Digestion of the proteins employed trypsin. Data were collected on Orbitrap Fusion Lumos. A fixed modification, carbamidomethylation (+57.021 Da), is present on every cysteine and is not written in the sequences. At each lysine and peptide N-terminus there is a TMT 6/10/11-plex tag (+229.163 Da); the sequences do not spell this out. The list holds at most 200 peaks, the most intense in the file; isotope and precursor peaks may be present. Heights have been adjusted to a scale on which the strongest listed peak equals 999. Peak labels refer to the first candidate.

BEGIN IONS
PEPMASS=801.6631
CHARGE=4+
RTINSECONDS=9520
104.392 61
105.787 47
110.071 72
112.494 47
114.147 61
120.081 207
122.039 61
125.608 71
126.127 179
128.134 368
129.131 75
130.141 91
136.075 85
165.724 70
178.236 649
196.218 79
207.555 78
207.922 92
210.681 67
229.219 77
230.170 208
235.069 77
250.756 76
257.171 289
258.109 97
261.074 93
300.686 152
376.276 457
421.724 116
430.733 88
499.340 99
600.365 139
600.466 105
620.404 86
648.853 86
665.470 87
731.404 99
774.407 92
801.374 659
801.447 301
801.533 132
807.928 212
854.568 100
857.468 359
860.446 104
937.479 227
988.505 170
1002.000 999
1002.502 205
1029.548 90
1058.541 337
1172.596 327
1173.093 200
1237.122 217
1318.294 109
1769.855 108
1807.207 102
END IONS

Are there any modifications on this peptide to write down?
No.

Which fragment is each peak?
y1 +K 376.28 | y2^2+ +H 257.17 | y3 +S 600.37 | y3^2+ 300.69 | y4 +M 731.40 | y5 +E 860.45 | b7 988.51 | b12^2+ 807.93 | b13^2+ +V 857.47 | b14^2+ +C 937.48 | b15^2+ +E 1002.00 | b16^2+ +I 1058.54 | b18^2+ +LD 1172.60 | b19^2+ +E 1237.12 | y5-H2O^2+ 421.72 | imm. H 110.07 | tag ion 230.17 | tag reporter 126.13 | tag reporter 128.13 | tag reporter 129.13 | tag reporter 130.14 | b15^2+ 13C 1002.50 | b18^2+ 13C 1173.09

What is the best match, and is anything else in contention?
ESLQSVDVLREEVCEILDEMSHK
Certainty: confident
Next best: none in contention

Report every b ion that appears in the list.
b7, b12, b13, b14, b15, b16, b18 and b19.

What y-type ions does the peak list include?
y1, y2, y3, y4 and y5.

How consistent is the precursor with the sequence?
-0.7 ppm, based on a calculated m/z of 801.6637.